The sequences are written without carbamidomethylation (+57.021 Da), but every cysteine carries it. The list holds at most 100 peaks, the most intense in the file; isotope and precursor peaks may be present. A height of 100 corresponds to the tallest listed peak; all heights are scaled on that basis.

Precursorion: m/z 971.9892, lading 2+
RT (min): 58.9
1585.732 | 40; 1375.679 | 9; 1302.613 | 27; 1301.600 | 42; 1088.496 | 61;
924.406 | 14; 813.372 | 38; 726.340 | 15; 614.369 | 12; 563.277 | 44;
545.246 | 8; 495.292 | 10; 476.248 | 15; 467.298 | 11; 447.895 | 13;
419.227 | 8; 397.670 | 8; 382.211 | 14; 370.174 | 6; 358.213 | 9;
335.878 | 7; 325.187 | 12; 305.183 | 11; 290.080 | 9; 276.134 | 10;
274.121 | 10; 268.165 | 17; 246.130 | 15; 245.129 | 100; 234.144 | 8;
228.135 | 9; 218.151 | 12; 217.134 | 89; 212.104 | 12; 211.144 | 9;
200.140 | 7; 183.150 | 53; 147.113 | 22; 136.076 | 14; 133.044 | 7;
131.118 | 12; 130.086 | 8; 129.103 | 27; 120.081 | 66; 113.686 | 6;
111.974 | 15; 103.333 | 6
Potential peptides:
#1 FPIGGGIGGVFQSYSGNSAK [0.99]
Modified residues: none; Calculated monoisotopic mass: 1941.9585 Da
Matched peaks: 120.081 [immonium F]; 129.103 [y1-18]; 130.086 [y1-17]; 136.076 [immonium Y]; 147.113 [y1]; 183.150 [internal PI-28]; 200.140 [y2-18]; 211.144 [internal PI]; 217.134 [a2]; 218.151 [y2]; 228.135 [internal IGG]; 245.129 [b2]; 246.130 [b2 13C]; 268.165 [internal PIG]; 276.134 [internal FQ]; 305.183 [y3]; 325.187 [internal PIGG]; 358.213 [b3]; 382.211 [internal PIGGG]; 419.227 [y4]; 476.248 [y5]; 495.292 [internal PIGGGI]; 563.277 [y6]; 726.340 [y7]; 813.372 [y8]; 924.406 [y9-17]; 1088.496 [y10]; 1301.600 [y13]; 1302.613 [y13 13C]; 1585.732 [y17]

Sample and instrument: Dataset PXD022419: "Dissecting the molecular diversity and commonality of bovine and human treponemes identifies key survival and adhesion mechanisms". Experimental condition: organism: Treponema pedis; material: cell pellet. The digestion used trypsin. Measurements were performed with Q Exactive as the instrument.